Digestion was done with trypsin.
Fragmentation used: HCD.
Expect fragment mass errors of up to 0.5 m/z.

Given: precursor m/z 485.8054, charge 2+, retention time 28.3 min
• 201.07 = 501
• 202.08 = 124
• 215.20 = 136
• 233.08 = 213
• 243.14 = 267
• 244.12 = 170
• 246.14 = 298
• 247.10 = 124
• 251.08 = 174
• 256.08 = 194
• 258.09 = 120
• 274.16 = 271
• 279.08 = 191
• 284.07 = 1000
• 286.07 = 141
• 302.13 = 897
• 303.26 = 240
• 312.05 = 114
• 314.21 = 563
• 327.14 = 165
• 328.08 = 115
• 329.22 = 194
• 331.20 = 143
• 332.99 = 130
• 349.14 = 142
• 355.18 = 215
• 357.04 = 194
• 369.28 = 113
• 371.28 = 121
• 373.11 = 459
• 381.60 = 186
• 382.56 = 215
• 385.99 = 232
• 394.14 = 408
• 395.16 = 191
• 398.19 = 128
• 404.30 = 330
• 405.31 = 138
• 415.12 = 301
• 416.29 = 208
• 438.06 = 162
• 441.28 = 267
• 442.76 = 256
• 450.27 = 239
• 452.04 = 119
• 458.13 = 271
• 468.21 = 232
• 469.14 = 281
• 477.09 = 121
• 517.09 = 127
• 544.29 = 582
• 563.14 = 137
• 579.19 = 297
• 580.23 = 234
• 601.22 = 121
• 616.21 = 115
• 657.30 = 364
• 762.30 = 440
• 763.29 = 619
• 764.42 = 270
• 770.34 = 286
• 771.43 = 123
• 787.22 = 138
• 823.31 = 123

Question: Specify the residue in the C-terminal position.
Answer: Arginine, R.

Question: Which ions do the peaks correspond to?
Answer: [(544.29, "y4"), (657.30, "y5 +I"), (770.34, "y6 +L"), (201.07, "b2 +AE"), (314.21, "b3 +L"), (286.07, "a3 or y2-NH3"), (771.43, "y6 13C")]

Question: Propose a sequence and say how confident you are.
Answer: AELIQLKR
Reliability: firm, 99%
Runners-up: none close

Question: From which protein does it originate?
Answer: Polyketide synthase PksN (pksN, O31782), residues 1819 to 1826.

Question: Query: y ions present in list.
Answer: y4, y5 and y6.

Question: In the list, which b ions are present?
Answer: b2 and b3.

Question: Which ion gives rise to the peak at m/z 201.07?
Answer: At m/z 201.07: b2, corresponding to the first 2 residues (AE), charge 1+.